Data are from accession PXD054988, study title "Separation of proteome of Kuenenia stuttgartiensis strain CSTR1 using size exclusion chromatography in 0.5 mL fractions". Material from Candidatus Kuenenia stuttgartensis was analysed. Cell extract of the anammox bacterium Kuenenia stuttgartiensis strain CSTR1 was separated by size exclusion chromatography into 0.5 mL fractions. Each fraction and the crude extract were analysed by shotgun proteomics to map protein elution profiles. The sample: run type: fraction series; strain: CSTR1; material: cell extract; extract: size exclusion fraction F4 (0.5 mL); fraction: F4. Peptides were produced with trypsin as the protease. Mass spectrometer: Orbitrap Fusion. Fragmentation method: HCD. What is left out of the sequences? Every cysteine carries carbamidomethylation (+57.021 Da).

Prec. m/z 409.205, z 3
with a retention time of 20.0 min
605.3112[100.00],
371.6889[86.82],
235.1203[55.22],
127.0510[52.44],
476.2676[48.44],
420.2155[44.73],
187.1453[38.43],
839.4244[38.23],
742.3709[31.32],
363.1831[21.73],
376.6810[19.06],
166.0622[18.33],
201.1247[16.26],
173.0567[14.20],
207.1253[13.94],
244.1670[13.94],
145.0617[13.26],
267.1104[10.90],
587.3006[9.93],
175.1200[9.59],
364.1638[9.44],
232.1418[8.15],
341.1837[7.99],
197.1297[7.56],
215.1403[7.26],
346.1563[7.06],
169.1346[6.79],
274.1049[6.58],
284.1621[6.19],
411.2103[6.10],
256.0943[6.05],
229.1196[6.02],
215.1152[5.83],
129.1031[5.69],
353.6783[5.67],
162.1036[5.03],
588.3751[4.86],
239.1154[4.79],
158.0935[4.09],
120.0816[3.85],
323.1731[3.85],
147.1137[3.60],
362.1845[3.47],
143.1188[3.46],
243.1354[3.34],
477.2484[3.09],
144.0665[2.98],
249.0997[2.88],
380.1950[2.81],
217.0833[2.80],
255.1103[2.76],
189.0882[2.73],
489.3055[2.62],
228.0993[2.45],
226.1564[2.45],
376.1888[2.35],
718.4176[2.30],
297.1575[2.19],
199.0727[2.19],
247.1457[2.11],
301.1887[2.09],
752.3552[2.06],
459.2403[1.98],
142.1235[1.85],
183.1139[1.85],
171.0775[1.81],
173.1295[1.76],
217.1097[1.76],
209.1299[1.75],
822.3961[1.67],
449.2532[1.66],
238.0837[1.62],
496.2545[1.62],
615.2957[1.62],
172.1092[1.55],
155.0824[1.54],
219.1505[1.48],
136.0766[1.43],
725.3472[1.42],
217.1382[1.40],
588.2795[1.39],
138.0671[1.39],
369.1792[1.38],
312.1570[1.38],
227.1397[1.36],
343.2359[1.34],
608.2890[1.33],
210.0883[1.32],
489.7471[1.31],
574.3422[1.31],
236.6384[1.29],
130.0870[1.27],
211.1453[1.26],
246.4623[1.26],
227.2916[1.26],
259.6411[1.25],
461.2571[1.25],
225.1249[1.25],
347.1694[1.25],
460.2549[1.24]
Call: GDTIPHEIMGR (99%)
Modified residues: none
Explained intensity: 72%
Source protein: Small ribosomal subunit protein uS5 (rpsE, Q1Q159)
Location: 77-87
Measured neutral mass: 1224.593 Da
Residues whose order the peaks leave open: G1-D2
Peak identities: 175.1200 (y1 +R), 232.1418 (y2 +G), 363.1831 (y3 +M), 476.2676 (y4 +I), 605.3112 (y5 +E), 742.3709 (y6 +H), 371.6889 (y6²⁺), 839.4244 (y7 +P), 420.2155 (y7²⁺), 173.0567 (b2 +GD), 274.1049 (b3 +T), 158.0935 (y1-NH3), 215.1152 (y2-NH3), 346.1563 (y3-NH3), 459.2403 (y4-NH3), 587.3006 (y5-H2O), 588.2795 (y5-NH3), 725.3472 (y6-NH3), 822.3961 (y7-NH3), 411.2103 (y7-H2O²⁺), 256.0943 (b3-H2O), 369.1792 (b4-H2O), 145.0617 (a2), 187.1453 (internal TI-CO), 189.0882 (internal DT-CO), 197.1297 (internal TI-H2O), 199.0727 (internal DT-H2O), 207.1253 (internal PH-CO), 211.1453 (internal IP), 215.1403 (internal TI), 217.0833 (internal DT), 225.1249 (internal EI-H2O), 235.1203 (internal PH), 239.1154 (internal HE-CO), 243.1354 (internal EI), 249.0997 (internal HE-H2O), 267.1104 (internal HE), 362.1845 (internal HEI-H2O), 364.1638 (internal PHE), 380.1950 (internal HEI), 449.2532 (internal TIPH), 477.2484 (internal IPHE), 608.2890 (internal PHEIM)